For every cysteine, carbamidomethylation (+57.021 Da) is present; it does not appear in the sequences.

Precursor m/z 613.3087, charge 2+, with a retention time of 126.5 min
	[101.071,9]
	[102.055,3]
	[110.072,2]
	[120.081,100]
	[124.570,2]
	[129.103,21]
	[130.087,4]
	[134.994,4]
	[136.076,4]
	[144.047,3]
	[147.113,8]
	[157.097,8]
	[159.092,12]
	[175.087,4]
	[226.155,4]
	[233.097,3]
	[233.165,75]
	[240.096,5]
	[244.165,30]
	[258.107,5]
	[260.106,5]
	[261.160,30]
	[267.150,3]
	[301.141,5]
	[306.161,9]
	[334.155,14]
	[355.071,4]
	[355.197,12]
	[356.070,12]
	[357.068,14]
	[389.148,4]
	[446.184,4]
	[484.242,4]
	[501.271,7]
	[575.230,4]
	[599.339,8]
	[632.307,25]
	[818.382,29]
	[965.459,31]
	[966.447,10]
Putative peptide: LFFWMQEPK
ID confidence: very strong
Modified residues: none
Molecular formula: C61H84N12O13S
Theoretical neutral mass: 1224.6002 Da
Precursor error: +2.2 ppm
Share of listed intensity explained: 84%
Bond coverage: 6 of 8
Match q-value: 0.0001
From protein: Proteasomal ubiquitin receptor ADRM1 (ADRM1, Q16186)
Position in protein: 105-113
Taxon: Homo sapiens
Fragment assignments: 101.071 = imm. Q; 102.055 = imm. E; 120.081 = imm. F; 129.103 = y1-H2O; 130.087 = y1-NH3; 147.113 = y1; 159.092 = imm. W; 226.155 = y2-H2O; 233.165 = a2; 240.096 = internal-QE-H2O; 244.165 = y2; 258.107 = internal-QE; 260.106 = internal-MQ; 261.160 = b2; 306.161 = internal-FW-CO; 334.155 = internal-FW; 355.197 = y3-H2O; 389.148 = internal-MQE; 446.184 = internal-WMQ; 484.242 = y4-NH3; 501.271 = y4; 575.230 = internal-WMQE; 632.307 = y5; 818.382 = y6; 965.459 = y7

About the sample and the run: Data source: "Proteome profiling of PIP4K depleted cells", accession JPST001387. Species sampled: Homo sapiens. Recorded for this sample: strain: U2OS; material: cells. Peptides were produced with trypsin as the protease. Mass spectrometer used: Q Exactive.